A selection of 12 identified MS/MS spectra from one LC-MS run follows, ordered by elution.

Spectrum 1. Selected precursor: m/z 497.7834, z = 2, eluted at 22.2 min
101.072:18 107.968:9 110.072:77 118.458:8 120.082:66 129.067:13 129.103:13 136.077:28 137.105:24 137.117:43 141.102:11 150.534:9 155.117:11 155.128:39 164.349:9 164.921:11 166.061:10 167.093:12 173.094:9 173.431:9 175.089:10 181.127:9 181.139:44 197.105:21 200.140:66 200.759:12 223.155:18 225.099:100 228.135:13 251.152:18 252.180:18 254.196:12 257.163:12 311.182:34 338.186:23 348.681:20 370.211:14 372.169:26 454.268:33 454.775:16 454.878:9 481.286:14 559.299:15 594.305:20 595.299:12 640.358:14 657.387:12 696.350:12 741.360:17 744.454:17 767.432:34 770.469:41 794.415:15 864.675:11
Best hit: SHIQQFVK(+8.01), firm
Intensity explained: 46%
Bond coverage: 6 of 7
Ions assigned: b2 (225.099) | Imm-H (110.072) | Imm-F (120.082) | y1-H2O (137.117) | y6 (770.469) | y1 (155.128) | y7++ (454.268) | b3 (338.186) | a2 (197.105) | b5 (594.305) | Imm-Q (101.072) | b6 (741.360) | internal IQQ (370.211) | y5-NH3 (640.358) | y2 (254.196) | y5 (657.387)

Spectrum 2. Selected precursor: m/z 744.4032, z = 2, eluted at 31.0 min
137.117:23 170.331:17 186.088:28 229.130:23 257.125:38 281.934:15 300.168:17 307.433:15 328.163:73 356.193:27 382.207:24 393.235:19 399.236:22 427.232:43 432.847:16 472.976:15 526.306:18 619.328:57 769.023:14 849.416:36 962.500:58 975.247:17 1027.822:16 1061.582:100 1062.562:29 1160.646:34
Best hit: AGGAAVVITEPEHTK(+8.01), firm
Intensity explained: 74%
Bond coverage: 8 of 14
Ions assigned: y9 (1061.582) | b5 (328.163) | y8 (962.500) | y5 (619.328) | b6 (427.232) | b4 (257.125) | y7 (849.416) | y10 (1160.646) | b3 (186.088) | a4 (229.130) | y1-H2O (137.117) | a6 (399.236) | y3 (393.235) | b7 (526.306) | a5 (300.168)

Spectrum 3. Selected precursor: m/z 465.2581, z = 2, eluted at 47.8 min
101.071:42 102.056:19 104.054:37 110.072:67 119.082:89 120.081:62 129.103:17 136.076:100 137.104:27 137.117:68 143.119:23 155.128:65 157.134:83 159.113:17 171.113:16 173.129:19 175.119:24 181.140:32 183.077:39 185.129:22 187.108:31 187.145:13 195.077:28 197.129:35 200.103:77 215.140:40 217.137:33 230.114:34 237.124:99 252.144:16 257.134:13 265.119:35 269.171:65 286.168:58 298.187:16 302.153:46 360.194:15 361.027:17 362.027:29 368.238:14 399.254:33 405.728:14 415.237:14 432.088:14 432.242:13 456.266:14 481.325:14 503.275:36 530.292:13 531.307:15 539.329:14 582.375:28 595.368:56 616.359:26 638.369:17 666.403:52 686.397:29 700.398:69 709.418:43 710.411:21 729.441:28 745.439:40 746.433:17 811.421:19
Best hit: TQGLMIMK(+8.01), firm
Intensity explained: 19%
Bond coverage: 5 of 7
Ions assigned: y6 (700.398) | y1-H2O (137.117) | y1 (155.128) | y2 (286.168) | Imm-Q (101.071) | Imm-M (104.054) | b2 (230.114) | y3 (399.254) | y4-NH3++ (257.134) | y4 (530.292)

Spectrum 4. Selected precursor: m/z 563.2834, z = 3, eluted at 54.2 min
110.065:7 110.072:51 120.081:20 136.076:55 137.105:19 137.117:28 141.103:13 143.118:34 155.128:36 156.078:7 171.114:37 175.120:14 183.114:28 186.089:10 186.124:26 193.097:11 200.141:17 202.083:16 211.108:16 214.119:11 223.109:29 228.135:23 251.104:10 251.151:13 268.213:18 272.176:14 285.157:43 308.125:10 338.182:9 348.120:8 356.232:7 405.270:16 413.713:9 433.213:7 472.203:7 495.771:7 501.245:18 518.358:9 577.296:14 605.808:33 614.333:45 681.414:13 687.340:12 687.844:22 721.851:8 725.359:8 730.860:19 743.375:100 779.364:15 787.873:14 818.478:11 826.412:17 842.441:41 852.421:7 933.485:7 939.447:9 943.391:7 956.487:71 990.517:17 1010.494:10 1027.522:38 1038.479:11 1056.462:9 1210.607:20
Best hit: INSYGYGDHYIHIK(+8.01), firm
Intensity explained: 36%
Bond coverage: 13 of 13
Ions assigned: Imm-Y (136.076) | Imm-H (110.072) | y1 (155.128) | y10++ (605.808) | y1-H2O (137.117) | b2 (228.135) | y10 (1210.607) | y12++ (730.860) | y2 (268.213) | y8 (990.517) | a2 (200.141) | b2-NH3 (211.108) | y3 (405.270) | y13-NH3++ (779.364) | y9++ (577.296) | y13++ (787.873) | y5 (681.414) | y11++ (687.340) | y6 (818.478) | internal SYG (308.125) | y4 (518.358) | y12-H2O++ (721.851) | y8++ (495.771) | y7 (933.485)

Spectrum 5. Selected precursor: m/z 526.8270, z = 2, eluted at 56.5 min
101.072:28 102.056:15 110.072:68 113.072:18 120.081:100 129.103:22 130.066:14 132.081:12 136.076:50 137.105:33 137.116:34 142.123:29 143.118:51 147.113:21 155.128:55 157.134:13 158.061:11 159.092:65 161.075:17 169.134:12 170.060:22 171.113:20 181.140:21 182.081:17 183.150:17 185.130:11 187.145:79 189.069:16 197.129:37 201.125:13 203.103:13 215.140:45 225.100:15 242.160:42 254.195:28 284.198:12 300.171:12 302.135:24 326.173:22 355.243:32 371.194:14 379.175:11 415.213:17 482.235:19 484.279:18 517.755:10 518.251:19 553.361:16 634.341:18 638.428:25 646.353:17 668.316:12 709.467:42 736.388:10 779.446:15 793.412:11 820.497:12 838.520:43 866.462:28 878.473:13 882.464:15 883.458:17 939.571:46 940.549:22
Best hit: ITEAIGIISK(+8.01), firm
Intensity explained: 36%
Bond coverage: 7 of 9
Ions assigned: a2 (187.145) | y1 (155.128) | y9 (939.571) | b2 (215.140) | y8 (838.520) | y2 (242.160) | y7 (709.467) | b2-H2O (197.129) | y1-H2O (137.116) | y3 (355.243) | y6 (638.428) | internal TEA (302.135) | b3-H2O (326.173) | b4 (415.213) | Imm-E (102.056) | internal EAIG (371.194) | internal IGI (284.198) | y8-H2O (820.497)

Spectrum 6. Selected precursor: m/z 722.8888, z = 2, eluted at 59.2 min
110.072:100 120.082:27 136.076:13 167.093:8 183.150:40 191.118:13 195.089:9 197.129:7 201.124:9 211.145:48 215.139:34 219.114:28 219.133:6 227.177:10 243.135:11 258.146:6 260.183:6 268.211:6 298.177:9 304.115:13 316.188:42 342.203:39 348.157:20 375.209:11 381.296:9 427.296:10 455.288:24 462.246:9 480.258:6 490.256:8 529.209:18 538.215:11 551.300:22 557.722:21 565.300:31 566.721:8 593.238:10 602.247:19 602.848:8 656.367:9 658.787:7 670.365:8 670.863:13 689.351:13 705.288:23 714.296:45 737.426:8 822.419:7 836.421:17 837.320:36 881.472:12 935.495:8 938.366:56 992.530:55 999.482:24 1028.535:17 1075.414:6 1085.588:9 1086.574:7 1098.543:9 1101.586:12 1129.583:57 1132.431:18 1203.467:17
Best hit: R(+6.02)PDLYGNLGHPLS, firm
Intensity explained: 32%
Bond coverage: 8 of 12
Ions assigned: Imm-H (110.072) | b10 (1129.583) | b9 (992.530) | y3 (316.188) | b10++ (565.300) | Imm-Y (136.076) | b12++ M+1 (670.863) | a10 (1101.586) | b3 (375.209) | y3-H2O (298.177) | y2-H2O (201.124) | b8 (935.495) | b12++ (670.365) | b7 (822.419) | y2 (219.133) | b2 (260.183)

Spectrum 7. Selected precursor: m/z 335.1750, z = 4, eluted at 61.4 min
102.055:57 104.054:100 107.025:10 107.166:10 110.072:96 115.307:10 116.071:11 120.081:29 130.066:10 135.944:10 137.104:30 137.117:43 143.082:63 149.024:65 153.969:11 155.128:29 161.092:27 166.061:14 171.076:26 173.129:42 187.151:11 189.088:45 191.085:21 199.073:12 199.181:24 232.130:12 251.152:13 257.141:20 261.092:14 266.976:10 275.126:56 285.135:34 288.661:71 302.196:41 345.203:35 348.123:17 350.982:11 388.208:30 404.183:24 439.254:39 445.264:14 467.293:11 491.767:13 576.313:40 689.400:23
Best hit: TSMESLIHHFK(+8.01), firm
Intensity explained: 67%
Bond coverage: 7 of 10
Ions assigned: Imm-M (104.054) | Imm-H (110.072) | y4++ (288.661) | Imm-E (102.055) | internal HH (275.126) | b2 (189.088) | y1-H2O (137.117) | y2 (302.196) | y4 (576.313) | y3 (439.254) | y5++ (345.203) | internal HF (285.135) | internal IHH (388.208) | Imm-F (120.081) | y1 (155.128) | a2 (161.092) | b2-H2O (171.076) | y5 (689.400) | internal HF-CO (257.141) | internal SME (348.123) | y7++ (445.264) | internal ME (261.092) | internal IH (251.152)

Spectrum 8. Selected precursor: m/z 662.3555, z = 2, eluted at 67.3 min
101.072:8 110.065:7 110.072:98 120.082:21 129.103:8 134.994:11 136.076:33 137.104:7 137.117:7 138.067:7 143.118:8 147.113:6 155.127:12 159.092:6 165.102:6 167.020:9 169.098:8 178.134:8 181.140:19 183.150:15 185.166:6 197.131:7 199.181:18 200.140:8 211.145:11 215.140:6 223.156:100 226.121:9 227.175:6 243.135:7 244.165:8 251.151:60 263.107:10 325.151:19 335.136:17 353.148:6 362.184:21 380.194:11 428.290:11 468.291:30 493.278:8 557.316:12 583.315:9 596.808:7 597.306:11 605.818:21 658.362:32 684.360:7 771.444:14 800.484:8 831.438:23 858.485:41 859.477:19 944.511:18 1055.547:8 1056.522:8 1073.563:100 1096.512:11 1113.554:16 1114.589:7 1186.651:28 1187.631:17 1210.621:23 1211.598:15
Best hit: HIEIFTDLSSR(+6.02), firm
Intensity explained: 51%
Bond coverage: 9 of 10
Ions assigned: a2 (223.156) | y9 (1073.563) | Imm-H (110.072) | b2 (251.151) | y4 (468.291) | y10 (1186.651) | y7 (831.438) | Imm-F (120.082) | b3-H2O (362.184) | y1 (181.140) | y8 (944.511) | b3 (380.194) | y5 (583.315) | b9 (1056.522) | b4 (493.278) | y9-H2O (1055.547) | y6 (684.360) | internal IE (243.135) | internal IE-CO (215.140)

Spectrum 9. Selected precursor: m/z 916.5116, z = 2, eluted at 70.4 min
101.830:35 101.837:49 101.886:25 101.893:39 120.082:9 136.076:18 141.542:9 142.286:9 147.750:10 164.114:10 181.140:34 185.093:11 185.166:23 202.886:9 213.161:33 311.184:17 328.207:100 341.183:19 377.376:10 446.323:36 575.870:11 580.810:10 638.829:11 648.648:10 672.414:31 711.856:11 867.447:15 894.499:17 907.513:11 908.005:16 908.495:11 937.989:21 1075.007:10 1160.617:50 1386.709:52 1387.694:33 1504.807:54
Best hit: LVAR(+6.02)PEPATGYTLEFR(+6.02), good
Intensity explained: 57%
Bond coverage: 5 of 15
Ions assigned: y2 (328.207) | b14 (1504.807) | y12 (1386.709) | y10 (1160.617) | b4 (446.323) | y1 (181.140) | b2 (213.161) | b6 (672.414) | a2 (185.166) | Imm-Y (136.076) | y2-NH3 (311.184) | p-NH3++ (908.005) | p-H2O++ (907.513) | y1-NH3 (164.114) | y10++ (580.810) | Imm-F (120.082)

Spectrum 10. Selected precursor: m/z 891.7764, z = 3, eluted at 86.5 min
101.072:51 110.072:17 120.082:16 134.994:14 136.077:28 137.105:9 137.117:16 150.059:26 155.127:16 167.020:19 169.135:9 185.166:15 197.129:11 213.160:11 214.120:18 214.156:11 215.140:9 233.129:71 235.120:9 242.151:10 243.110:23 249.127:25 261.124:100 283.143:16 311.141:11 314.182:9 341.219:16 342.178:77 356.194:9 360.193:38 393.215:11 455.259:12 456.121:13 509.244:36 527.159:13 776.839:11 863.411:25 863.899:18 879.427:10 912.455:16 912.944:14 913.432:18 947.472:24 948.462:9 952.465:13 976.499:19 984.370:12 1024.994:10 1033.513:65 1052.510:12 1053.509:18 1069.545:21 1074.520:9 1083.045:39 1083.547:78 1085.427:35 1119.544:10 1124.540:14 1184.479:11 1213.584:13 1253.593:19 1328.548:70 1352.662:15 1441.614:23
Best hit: VIQPHGGGSNPLEGTQHLQDVPYVM, good
Intensity explained: 33%
Bond coverage: 7 of 24
Cleavage: one end was not made by the enzyme
Ions assigned: b21++ M+1 (1083.547) | b20++ (1033.513) | Imm-Q (101.072) | b21++ (1083.045) | internal VPY (360.193) | y4 (509.244) | Imm-Y (136.077) | y1 (150.059) | y2 (249.127) | b10 (947.472) | Imm-H (110.072) | b3 (341.219) | a2 (185.166) | b2 (213.160) | b20-NH3++ (1024.994)

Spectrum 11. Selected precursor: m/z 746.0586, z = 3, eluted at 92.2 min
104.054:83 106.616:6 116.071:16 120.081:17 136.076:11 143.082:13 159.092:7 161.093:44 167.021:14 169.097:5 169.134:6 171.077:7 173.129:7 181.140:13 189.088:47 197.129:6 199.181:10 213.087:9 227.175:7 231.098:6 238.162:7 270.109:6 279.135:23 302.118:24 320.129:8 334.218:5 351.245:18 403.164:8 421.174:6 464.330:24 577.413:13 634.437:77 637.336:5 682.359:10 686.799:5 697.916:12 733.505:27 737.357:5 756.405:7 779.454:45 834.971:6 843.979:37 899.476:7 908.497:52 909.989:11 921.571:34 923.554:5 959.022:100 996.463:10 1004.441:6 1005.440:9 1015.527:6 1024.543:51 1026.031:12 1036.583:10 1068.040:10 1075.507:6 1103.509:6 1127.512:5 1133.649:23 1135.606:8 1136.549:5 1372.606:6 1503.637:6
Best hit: TSMTEEYR(+6.02)VPDGMVGLIIGR(+6.02), firm
Intensity explained: 79%
Bond coverage: 18 of 19
Ions assigned: y17++ (959.022) | Imm-M (104.054) | y6 (634.437) | y16++ (908.497) | y18++ (1024.543) | b2 (189.088) | y14++ (779.454) | a2 (161.093) | y15++ (843.979) | y9 (921.571) | y7 (733.505) | y4 (464.330) | b3-H2O (302.118) | y11 (1133.649) | y3 (351.245) | y1 (181.140) | y5 (577.413) | y13++ (697.916) | Imm-Y (136.076) | y10 (1036.583) | internal LI-CO (199.181) | internal PD (213.087) | b4-H2O (403.164) | b3 (320.129) | b2-H2O (171.077) | internal LI (227.175) | y2 (238.162) | internal TE (231.098) | internal VP (197.129) | y18-H2O++ (1015.527) | internal PDG (270.109) | b12 (1372.606) | b8 (1004.441) | b9 (1103.509) | y15-H2O++ (834.971) | b4 (421.174) | internal VP-CO (169.134) | y3-NH3 (334.218)

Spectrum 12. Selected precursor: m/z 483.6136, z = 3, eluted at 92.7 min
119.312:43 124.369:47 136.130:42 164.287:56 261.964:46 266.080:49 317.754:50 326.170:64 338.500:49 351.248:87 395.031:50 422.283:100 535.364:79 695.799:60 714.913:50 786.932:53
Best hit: LPDIFEAQIAGLR(+6.02), good
Intensity explained: 36%
Bond coverage: 4 of 12
Ions assigned: y4 (422.283) | y3 (351.248) | y5 (535.364) | b3 (326.170)

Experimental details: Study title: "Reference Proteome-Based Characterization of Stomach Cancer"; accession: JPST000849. The sample comes from Homo sapiens. Sample details: strain: SNU-16; material: cells; health: stomach cancer; fraction: fraction 6. The sample was digested using trypsin. Precursors were fragmented using HCD; instrument: Q Exactive.